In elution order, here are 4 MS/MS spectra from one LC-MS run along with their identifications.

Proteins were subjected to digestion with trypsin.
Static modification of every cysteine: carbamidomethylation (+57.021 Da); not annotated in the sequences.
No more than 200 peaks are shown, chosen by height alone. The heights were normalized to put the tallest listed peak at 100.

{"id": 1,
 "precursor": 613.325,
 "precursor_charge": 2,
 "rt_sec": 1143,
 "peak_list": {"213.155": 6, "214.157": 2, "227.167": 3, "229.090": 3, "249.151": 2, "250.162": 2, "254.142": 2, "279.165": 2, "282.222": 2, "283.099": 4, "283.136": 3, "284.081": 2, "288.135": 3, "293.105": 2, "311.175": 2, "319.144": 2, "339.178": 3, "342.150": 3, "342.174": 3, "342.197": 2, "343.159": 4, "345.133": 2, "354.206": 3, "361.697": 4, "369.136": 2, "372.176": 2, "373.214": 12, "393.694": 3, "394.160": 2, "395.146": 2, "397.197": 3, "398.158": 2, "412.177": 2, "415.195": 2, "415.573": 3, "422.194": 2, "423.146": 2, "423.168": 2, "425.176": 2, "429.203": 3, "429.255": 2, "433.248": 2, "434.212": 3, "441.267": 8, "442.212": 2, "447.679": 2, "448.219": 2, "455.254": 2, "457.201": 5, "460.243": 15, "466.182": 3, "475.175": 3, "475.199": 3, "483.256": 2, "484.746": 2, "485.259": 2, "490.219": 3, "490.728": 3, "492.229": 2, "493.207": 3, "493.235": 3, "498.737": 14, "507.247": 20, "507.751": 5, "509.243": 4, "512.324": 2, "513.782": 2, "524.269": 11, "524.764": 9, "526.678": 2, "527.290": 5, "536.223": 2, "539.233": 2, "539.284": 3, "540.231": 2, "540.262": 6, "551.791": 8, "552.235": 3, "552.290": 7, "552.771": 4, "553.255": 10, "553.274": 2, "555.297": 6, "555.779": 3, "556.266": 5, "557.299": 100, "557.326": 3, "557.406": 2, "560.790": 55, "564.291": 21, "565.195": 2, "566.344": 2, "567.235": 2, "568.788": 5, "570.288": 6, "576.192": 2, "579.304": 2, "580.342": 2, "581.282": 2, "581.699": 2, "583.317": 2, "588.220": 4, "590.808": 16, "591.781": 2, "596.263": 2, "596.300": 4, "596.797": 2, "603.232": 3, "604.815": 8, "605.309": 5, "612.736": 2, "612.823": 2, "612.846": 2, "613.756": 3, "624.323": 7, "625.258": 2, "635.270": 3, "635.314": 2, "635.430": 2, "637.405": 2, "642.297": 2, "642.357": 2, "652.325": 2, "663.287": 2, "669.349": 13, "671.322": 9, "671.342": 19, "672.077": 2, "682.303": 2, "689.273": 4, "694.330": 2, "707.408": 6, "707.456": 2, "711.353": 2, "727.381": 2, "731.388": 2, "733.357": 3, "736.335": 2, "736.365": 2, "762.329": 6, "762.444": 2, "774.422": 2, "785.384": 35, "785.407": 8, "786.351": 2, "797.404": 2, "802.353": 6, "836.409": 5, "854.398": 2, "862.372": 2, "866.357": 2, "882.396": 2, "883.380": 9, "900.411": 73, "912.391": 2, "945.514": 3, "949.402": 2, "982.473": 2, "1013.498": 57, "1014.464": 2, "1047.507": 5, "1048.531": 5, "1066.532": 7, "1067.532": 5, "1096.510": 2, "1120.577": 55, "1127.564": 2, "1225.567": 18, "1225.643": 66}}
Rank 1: VLLDNNPSPTR - 0.99
Ion assignments: y3+ +PTR = 373.214, y4+ +S = 460.243, y5+ +P = 557.299, y6+ +N = 671.342, y7+ +N = 785.384, y8+ +D = 900.411, y9+ +L = 1013.498, y9++ = 507.247, b2+ +VL = 213.155, b4+ +LD = 441.267, b6+ +NN = 669.349, y5-H2O+ = 539.284, y8-H2O+ = 882.396, y8-NH3+ = 883.380, y9-NH3++ = 498.737, b6-NH3+ = 652.325, b8-NH3+ = 836.409, parent-NH3++ = 604.815, parent+ = 1225.643, internal NN = 229.090, internal LLD = 342.197, internal LDN = 343.159, internal LDNN = 457.201, b2+ 13C = 214.157, y9++ 13C = 507.751

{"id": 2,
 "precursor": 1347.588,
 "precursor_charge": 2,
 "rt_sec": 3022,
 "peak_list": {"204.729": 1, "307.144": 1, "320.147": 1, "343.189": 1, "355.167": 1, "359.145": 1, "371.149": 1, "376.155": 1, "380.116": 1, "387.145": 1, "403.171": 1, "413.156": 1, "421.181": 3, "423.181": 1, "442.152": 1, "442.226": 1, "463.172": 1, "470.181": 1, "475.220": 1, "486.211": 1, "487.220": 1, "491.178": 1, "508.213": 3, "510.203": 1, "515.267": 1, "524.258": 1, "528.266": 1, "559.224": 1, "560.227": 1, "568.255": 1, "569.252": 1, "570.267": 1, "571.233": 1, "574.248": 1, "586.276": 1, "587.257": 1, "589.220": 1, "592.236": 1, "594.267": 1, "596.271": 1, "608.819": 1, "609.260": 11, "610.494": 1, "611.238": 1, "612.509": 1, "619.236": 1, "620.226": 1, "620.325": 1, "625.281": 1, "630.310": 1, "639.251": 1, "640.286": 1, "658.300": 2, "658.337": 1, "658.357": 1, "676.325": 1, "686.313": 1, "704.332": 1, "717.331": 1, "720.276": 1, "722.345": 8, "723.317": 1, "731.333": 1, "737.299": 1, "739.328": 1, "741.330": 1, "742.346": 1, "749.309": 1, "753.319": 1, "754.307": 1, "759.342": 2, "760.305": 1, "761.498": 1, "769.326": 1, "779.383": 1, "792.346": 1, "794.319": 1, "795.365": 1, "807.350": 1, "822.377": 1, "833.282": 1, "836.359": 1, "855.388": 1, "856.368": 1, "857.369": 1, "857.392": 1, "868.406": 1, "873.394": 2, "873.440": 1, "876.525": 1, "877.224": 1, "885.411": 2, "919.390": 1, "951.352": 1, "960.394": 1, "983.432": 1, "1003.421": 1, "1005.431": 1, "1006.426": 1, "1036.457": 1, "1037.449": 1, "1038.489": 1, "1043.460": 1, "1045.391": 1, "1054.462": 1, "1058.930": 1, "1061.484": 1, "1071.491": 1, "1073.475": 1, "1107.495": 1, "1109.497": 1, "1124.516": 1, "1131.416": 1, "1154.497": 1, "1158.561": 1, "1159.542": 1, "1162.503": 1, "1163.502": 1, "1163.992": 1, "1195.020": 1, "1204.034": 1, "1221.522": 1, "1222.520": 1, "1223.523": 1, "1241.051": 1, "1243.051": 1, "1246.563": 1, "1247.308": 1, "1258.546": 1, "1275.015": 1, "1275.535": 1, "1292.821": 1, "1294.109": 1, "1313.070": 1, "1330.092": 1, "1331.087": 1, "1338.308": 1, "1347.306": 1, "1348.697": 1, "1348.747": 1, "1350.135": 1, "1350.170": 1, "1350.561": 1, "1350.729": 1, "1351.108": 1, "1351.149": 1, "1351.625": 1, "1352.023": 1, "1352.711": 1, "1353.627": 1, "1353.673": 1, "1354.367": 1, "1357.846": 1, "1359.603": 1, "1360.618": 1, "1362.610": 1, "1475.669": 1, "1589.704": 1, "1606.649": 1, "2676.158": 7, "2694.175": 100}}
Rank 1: VDGVDTATNYANNGGSSWYITSNCK - 0.90
Ion assignments: y2+ +CK = 307.144, y3+ +N = 421.181, y4+ +S = 508.213, y5+ +T = 609.260, y6+ +I = 722.345, y7+ +Y = 885.411, y8+ +W = 1071.491, y12+ = 1359.603, y19++ = 1054.462, y21++ +DT = 1162.503, b5+ = 486.211, b6+ +T = 587.257, b7+ +A = 658.300, b8+ +T = 759.342, b9+ +N = 873.394, b10+ +Y = 1036.457, b11+ +A = 1107.495, b12+ +N = 1221.522, y3-H2O+ = 403.171, y5-NH3+ = 592.236, y6-H2O+ = 704.332, b7-H2O+ = 640.286, b8-H2O+ = 741.330, b9-H2O+ = 855.388, b9-NH3+ = 856.368, b17-NH3+ = 1606.649, a7+ = 630.310, internal DGVD = 387.145, b12+ 13C = 1222.520, b12+ 13C2 = 1223.523

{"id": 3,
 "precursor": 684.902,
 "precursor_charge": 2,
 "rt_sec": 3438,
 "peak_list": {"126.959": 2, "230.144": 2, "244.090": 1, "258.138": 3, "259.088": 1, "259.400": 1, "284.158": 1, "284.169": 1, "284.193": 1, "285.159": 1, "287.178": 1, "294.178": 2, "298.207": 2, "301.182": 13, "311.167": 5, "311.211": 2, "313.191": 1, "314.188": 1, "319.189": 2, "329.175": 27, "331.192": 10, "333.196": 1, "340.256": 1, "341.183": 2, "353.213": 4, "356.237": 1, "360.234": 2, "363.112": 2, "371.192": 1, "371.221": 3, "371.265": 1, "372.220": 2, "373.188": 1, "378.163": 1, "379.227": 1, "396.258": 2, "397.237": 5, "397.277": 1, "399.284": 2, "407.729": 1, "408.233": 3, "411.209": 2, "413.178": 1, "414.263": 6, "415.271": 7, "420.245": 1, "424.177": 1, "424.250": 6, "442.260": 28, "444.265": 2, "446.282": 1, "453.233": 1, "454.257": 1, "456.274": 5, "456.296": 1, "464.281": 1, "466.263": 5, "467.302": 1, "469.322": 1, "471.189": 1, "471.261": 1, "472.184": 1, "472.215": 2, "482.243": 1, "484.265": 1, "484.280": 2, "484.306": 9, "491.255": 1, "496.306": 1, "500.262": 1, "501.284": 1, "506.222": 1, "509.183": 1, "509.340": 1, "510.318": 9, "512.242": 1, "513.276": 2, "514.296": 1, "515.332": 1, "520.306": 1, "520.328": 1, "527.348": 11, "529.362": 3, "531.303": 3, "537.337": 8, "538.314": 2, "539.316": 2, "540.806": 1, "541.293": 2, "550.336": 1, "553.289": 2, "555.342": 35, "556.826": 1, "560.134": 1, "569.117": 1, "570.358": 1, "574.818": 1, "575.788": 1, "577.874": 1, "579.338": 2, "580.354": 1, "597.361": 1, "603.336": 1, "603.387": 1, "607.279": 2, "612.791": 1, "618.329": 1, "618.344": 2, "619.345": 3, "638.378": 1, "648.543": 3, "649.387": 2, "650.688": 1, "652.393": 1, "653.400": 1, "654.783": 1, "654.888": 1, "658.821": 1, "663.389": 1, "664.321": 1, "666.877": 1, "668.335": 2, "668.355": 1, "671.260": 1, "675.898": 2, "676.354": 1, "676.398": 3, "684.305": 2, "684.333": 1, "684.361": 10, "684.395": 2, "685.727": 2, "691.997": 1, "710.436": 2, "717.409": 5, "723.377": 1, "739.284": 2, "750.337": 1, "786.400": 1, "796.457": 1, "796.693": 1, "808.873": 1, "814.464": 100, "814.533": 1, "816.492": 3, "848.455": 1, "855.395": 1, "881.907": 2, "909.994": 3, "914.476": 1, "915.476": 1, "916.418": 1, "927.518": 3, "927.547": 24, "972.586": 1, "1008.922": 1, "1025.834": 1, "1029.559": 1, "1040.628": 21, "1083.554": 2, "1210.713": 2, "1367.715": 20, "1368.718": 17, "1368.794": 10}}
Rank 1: ASGILLPVSSLPSK - 0.99
Ion assignments: y3+ +PSK = 331.192, y5+ +SL = 531.303, y6+ +S = 618.344, y7+ +V = 717.409, y8+ +P = 814.464, y8++ = 407.729, y9+ +L = 927.547, y9++ = 464.281, y10+ +L = 1040.628, y12+ +GI = 1210.713, y13++ +S = 649.387, b4+ = 329.175, b5+ +L = 442.260, b6+ +L = 555.342, b7+ +P = 652.393, y8-H2O+ = 796.457, y12-NH3++ = 597.361, b4-H2O+ = 311.167, b5-H2O+ = 424.250, b6-H2O+ = 537.337, a4+ = 301.182, a6+ = 527.348, parent-H2O++ = 675.898, parent-NH3++ = 676.398, parent+ = 1368.794, internal PVS = 284.158, internal GIL = 284.193, internal ILL = 340.256, internal PVSS = 371.192, internal GILL = 397.277, b7+ 13C = 653.400

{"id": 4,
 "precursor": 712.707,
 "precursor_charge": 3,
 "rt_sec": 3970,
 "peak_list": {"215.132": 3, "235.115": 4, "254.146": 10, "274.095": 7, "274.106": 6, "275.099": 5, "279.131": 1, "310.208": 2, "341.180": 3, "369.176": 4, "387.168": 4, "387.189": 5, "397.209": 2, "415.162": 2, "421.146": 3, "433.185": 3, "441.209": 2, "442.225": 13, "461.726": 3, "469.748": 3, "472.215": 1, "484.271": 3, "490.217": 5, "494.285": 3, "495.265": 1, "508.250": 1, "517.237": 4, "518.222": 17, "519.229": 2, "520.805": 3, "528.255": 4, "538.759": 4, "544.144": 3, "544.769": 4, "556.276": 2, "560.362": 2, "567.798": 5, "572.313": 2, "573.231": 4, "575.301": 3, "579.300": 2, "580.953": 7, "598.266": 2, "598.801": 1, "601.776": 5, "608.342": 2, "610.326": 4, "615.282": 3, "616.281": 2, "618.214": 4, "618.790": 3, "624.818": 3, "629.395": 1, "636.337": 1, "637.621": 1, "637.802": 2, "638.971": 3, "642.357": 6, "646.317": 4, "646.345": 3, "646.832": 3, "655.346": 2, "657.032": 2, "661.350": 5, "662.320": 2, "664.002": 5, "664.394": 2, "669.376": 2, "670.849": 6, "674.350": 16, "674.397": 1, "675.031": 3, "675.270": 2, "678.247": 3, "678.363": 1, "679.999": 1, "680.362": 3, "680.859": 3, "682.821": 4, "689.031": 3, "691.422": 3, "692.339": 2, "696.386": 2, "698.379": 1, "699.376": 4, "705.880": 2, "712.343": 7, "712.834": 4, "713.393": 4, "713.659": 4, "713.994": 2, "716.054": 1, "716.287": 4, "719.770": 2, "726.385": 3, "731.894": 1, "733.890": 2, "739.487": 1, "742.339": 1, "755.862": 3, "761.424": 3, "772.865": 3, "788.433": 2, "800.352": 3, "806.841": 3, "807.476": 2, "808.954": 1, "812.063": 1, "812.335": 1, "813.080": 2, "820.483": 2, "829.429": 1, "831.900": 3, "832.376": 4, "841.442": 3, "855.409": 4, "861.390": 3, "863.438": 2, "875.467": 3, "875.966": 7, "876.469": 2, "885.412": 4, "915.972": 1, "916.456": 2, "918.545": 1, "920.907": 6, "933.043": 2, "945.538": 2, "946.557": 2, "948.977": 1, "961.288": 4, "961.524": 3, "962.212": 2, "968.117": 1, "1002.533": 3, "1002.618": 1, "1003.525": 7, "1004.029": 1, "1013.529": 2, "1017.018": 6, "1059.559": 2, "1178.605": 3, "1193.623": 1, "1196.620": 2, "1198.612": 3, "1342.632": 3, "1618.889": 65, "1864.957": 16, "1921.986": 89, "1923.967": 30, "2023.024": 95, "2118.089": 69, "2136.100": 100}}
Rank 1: LTGDMPLVLHGGTGIPADMIK - 0.90
Ion assignments: y6+ = 674.350, y10+ = 1002.533, y11+ +G = 1059.559, y12+ +H = 1196.620, y12++ = 598.801, y13++ +L = 655.346, y15++ +LV = 761.424, y16+ +P = 1618.889, y17++ +M = 875.467, y18+ +D = 1864.957, y19+ +G = 1921.986, y20+ +T = 2023.024, b4+ = 387.189, b5+ +M = 518.222, b6+ +P = 615.282, b11++ = 567.798, b13++ +GT = 646.832, b15++ +GI = 731.894, y12-H2O+ = 1178.605, y13-H2O++ = 646.345, b3-H2O+ = 254.146, b4-H2O+ = 369.176, parent+ = 2136.100, internal IPAD = 397.209, internal PADM = 415.162, b5+ 13C = 519.229, b6+ 13C = 616.281